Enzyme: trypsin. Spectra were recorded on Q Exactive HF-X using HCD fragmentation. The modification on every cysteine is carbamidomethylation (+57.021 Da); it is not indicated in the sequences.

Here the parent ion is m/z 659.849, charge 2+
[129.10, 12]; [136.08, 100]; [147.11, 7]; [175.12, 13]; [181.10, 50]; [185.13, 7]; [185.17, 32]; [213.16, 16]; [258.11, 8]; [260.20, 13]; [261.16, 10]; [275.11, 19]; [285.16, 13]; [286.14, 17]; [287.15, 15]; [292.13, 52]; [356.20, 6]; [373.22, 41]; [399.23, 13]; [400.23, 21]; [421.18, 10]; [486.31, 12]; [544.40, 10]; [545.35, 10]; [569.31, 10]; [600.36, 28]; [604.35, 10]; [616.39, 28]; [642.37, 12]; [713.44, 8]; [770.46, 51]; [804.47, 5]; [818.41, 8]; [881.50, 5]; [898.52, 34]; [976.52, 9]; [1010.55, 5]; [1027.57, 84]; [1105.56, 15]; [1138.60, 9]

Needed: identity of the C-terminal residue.
Arginine (R)

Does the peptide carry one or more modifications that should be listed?
None to report.

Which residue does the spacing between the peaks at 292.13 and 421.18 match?
It works out to 129.05, which fits glutamate (E) (residue mass 129.04).

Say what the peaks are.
{"175.12": "y1", "373.22": "y3", "486.31": "y4", "600.36": "y5", "713.44": "y6", "770.46": "y7", "898.52": "y8", "1027.57": "y9", "292.13": "b2", "421.18": "b3", "356.20": "y3-NH3", "881.50": "y8-NH3", "1010.55": "y9-NH3", "1138.60": "y10-NH3", "569.31": "y10-H2O²⁺", "275.11": "b2-NH3", "258.11": "internal-QE", "285.16": "internal-GIN", "136.08": "Y immonium"}

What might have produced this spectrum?
- YQEQGINLPTR (confidence 0.99)

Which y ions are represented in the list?
y1, y3, y4, y5, y6, y7, y8 and y9.